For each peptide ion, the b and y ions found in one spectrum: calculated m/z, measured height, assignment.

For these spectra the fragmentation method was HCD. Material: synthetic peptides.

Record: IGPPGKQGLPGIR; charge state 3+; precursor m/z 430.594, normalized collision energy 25
- 171.113 | 133 [b2]
- 175.119 | 51 [y1]
- 221.642 | 306 [y4^2]
- 268.166 | 31 [b3]
- 339.700 | 102 [b7^2]
- 345.224 | 61 [y3]
- 365.218 | 20 [b4]
- 368.211 | 51 [b8^2]
- 424.753 | 20 [b9^2]
- 434.772 | 20 [y8^2]
- 442.277 | 1000 [y4]
- 463.283 | 41 [y9^2]
- 511.809 | 581 [y10^2]
- 555.361 | 20 [y5]
- 560.335 | 643 [y11^2]
- 588.846 | 908 [y12^2]
- 612.383 | 92 [y6]
- 678.393 | 82 [b7]
- 735.415 | 174 [b8]
- 740.441 | 61 [y7]
- 848.499 | 61 [b9]
- 925.558 | 31 [y9]
- 1022.611 | 71 [y10]

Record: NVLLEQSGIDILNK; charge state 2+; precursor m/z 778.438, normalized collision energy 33
- 147.113 | 260 [y1]
- 214.119 | 1000 [b2]
- 261.156 | 330 [y2]
- 327.203 | 900 [b3]
- 374.240 | 300 [y3]
- 440.287 | 130 [b4]
- 487.324 | 220 [y4]
- 569.329 | 50 [b5]
- 602.351 | 220 [y5]
- 772.456 | 190 [y7]
- 841.441 | 40 [b8]
- 859.488 | 310 [y8]
- 987.547 | 160 [y9]
- 1116.589 | 350 [y10]
- 1229.674 | 270 [y11]
- 1342.758 | 200 [y12]

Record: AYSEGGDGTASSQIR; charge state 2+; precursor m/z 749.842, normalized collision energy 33
- 175.119 | 200 [y1]
- 235.108 | 430 [b2]
- 288.203 | 80 [y2]
- 322.140 | 190 [b3]
- 416.262 | 60 [y3]
- 451.182 | 20 [b4]
- 496.244 | 20 [y10^2]
- 503.294 | 180 [y4]
- 524.755 | 60 [y11^2]
- 565.225 | 10 [b6]
- 590.326 | 370 [y5]
- 632.792 | 30 [y13^2]
- 661.363 | 420 [y6]
- 680.252 | 10 [b7]
- 714.323 | 20 [y14^2]
- 762.410 | 220 [y7]
- 819.432 | 650 [y8]
- 934.459 | 370 [y9]
- 991.480 | 390 [y10]
- 1048.502 | 1000 [y11]
- 1177.544 | 240 [y12]
- 1264.576 | 440 [y13]

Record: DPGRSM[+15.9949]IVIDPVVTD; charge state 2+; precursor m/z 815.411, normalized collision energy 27
- 134.045 | 20 [y1]
- 213.087 | 40 [b2]
- 235.092 | 590 [y2]
- 334.161 | 250 [y3]
- 387.184 | 40 [b7^2]
- 426.210 | 10 [b4]
- 436.718 | 160 [b8^2]
- 493.260 | 120 [b9^2]
- 530.282 | 420 [y5]
- 550.774 | 580 [b10^2]
- 599.300 | 1000 [b11^2]
- 645.309 | 120 [y6]
- 648.834 | 780 [b12^2]
- 660.277 | 30 [b6]
- 698.369 | 330 [b13^2]
- 748.893 | 190 [b14^2]
- 758.393 | 50 [y7]
- 773.361 | 140 [b7]
- 857.461 | 20 [y8]
- 872.429 | 270 [b8]
- 985.514 | 840 [b9]
- 1100.541 | 950 [b10]
- 1296.662 | 490 [b12]
- 1395.730 | 210 [b13]